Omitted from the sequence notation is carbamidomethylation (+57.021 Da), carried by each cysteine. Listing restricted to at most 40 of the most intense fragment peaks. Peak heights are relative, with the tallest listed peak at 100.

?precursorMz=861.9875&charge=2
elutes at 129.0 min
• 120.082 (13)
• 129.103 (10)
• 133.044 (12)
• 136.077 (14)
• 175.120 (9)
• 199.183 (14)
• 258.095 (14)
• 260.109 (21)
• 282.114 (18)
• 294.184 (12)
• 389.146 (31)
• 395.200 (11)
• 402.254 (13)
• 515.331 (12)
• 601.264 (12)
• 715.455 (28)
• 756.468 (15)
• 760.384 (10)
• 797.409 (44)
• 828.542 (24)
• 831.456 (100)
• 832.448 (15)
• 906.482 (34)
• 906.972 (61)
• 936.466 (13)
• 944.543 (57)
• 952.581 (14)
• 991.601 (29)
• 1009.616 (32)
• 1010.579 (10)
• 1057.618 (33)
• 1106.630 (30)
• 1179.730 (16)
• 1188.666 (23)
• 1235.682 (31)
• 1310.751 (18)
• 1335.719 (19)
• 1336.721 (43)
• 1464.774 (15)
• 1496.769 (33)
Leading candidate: DPSIMGIGPVPAISGALK 90%
Elemental formula: C77H131N19O23S; Calculated monoisotopic mass: 1721.9386 Da; Cleavages seen: 7 of 17; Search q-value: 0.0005; Source protein: 3-ketoacyl-CoA thiolase, mitochondrial (ACAA2, P42765); Observed mass: 1721.960 Da; Peptide ends: one end was not made by the enzyme
Ion assignments:
129.103	y1-H2O+
282.114	b3-H2O+
395.200	b4-H2O+
601.264	b6+
756.468	y8+
952.581	y10+
991.601	y11-H2O+
1009.616	y11+
1179.730	y13+
1310.751	y14+
1335.719	b14+

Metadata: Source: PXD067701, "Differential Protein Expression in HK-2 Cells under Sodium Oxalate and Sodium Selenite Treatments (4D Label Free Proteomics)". Species of origin: Homo sapiens. Experimental condition: strain: HK-2; material: cells; treatment: sodium oxalate. Digestion was done with trypsin. Instrument and fragmentation method: Q Exactive, HCD.